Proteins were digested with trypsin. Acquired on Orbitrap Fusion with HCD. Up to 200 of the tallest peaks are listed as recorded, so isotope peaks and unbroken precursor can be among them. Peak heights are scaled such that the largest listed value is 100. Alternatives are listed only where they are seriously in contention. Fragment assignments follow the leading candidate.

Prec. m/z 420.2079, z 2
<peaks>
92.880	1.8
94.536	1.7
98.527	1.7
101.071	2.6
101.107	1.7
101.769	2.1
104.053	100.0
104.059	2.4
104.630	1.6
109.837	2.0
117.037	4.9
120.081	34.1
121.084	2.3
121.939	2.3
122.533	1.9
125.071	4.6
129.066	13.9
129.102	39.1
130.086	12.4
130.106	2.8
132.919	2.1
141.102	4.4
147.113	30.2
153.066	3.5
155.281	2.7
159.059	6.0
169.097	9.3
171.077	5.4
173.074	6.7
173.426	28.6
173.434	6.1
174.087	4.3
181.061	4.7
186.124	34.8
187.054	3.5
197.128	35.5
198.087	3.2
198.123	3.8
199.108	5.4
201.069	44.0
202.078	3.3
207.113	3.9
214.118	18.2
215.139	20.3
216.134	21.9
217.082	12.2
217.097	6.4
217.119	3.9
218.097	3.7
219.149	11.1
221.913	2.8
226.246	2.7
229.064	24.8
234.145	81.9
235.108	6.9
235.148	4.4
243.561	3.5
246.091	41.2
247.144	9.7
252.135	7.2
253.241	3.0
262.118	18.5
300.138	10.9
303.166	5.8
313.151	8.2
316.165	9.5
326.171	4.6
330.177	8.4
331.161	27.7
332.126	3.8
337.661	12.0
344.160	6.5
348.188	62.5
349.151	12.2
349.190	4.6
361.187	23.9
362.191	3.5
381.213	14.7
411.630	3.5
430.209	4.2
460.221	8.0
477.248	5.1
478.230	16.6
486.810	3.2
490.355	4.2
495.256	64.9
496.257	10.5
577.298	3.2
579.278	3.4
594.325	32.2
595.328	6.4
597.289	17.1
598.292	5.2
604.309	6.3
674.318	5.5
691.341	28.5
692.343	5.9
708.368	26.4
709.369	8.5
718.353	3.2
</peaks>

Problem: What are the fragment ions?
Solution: [(147.113, "y1 +K"), (234.145, "y2 +S"), (348.188, "y3 +N"), (495.256, "y4 +F"), (594.325, "y5 +V"), (708.368, "y6 +N"), (246.091, "b2 +MN"), (129.102, "y1-H2O"), (130.086, "y1-NH3"), (216.134, "y2-H2O"), (217.119, "y2-NH3"), (330.177, "y3-H2O"), (331.161, "y3-NH3"), (477.248, "y4-H2O"), (478.230, "y4-NH3"), (577.298, "y5-NH3"), (691.341, "y6-NH3"), (229.064, "b2-NH3"), (218.097, "a2"), (186.124, "internal-NV-CO"), (214.118, "internal-NV"), (219.149, "internal-VF-CO"), (247.144, "internal-VF"), (262.118, "internal-FN"), (349.151, "internal-FNS"), (361.187, "internal-NVF"), (101.107, "imm K"), (104.053, "imm M"), (120.081, "imm F"), (121.084, "imm F 13C"), (130.106, "y1-H2O 13C"), (235.148, "y2 13C"), (349.190, "y3 13C"), (362.191, "internal-NVF 13C"), (496.257, "y4 13C"), (595.328, "y5 13C"), (692.343, "y6-NH3 13C"), (709.369, "y6 13C")]

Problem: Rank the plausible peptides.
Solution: MNVFNSK (0.99)

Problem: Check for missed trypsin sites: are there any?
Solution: There are none.

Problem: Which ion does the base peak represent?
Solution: m/z 104.053 = imm M; the immonium ion of methionine.